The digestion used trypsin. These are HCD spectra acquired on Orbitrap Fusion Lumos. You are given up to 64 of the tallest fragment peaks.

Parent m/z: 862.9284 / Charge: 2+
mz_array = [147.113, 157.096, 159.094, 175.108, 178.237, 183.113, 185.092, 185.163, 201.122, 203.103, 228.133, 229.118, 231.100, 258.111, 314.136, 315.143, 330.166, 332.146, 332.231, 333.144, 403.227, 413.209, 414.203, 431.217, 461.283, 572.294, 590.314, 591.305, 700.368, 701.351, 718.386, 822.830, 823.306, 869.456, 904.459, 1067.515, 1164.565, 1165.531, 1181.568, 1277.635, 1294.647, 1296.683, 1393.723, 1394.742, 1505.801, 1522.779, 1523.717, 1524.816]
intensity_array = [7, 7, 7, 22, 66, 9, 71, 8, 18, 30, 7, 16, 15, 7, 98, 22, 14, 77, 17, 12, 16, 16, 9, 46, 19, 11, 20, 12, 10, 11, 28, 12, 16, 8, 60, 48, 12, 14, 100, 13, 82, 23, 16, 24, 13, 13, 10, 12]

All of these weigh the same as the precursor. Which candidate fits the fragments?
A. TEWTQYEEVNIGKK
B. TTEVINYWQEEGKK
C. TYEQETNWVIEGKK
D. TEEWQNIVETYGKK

Answer: B (TTEVINYWQEEGKK). Tally of matched b and y ions: 3 for A, 13 for B, 2 for C and 4 for D.

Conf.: almost certain, 99%
What each peak is:
  147.113 y1
  159.094 W immonium
  175.108 a2
  185.092 b2-H2O
  203.103 b2
  228.133 internal IN
  229.118 internal EV
  231.100 internal TE
  258.111 internal QE
  314.136 b3-H2O
  330.166 internal TEV
  332.146 b3
  332.231 y3
  413.209 b4-H2O
  431.217 b4
  590.314 y5
  700.368 y6-H2O
  701.351 y6-NH3
  718.386 y6
  904.459 y7
  1067.515 y8
  1181.568 y9
  1277.635 y10-NH3
  1294.647 y10
  1393.723 y11
  1522.779 y12